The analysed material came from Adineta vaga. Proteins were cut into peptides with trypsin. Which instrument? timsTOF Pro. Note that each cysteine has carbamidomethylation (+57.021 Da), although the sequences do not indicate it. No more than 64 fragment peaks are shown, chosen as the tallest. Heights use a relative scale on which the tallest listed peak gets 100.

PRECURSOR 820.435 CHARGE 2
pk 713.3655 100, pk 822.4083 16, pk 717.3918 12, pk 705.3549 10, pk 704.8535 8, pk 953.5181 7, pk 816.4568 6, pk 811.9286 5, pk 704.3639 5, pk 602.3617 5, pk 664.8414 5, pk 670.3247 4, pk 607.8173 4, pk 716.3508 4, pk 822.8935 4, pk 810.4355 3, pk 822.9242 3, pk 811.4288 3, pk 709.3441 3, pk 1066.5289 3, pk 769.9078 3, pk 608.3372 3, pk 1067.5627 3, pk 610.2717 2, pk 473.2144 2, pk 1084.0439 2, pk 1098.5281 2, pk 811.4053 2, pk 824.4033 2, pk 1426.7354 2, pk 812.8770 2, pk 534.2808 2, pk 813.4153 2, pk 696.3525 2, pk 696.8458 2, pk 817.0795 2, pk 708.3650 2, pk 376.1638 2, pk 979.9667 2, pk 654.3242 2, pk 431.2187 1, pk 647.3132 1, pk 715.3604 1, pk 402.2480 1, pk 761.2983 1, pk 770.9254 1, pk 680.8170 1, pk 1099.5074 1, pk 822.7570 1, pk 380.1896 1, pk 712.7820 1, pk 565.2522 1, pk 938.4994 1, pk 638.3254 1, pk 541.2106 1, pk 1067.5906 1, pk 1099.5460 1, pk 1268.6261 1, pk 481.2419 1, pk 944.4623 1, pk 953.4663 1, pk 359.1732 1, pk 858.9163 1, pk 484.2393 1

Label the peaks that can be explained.
402.2480 y3 +NLR
602.3617 y5 +LS
717.3918 y6 +D
816.4568 y7 +V
953.5181 y8 +H
1067.5627 y9 +N
534.2808 y9(2+)
607.8173 y10(2+) +F
664.8414 y11(2+) +N
713.3655 y12(2+) +P
769.9078 y13(2+) +I
824.4033 b7
704.3639 y12-H2O(2+)
704.8535 y12-NH3(2+)
670.3247 b6-NH3
811.4288 p-H2O(2+)
811.9286 p-NH3(2+)
359.1732 int PNF
376.1638 int NFN
473.2144 int PNFN
610.2717 int PNFNH
709.3441 int PNFNHV
705.3549 y12-NH3(2+) isotope

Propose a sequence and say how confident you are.
1. TIPNFNHVDLSNLR (prob. 99%)

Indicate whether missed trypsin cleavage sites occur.
Zero missed sites.

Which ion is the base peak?
The ion y12(2+) gives the peak at m/z 713.3655; it corresponds to the last 12 residues (PNFNHVDLSNLR), charge 2+.

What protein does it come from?
Serine/threonine-protein phosphatase (XAT740_LOCUS8876, A0A814AV10, Adineta ricciae), residues 184 to 197; the same sequence is also encoded elsewhere (other genes: 2).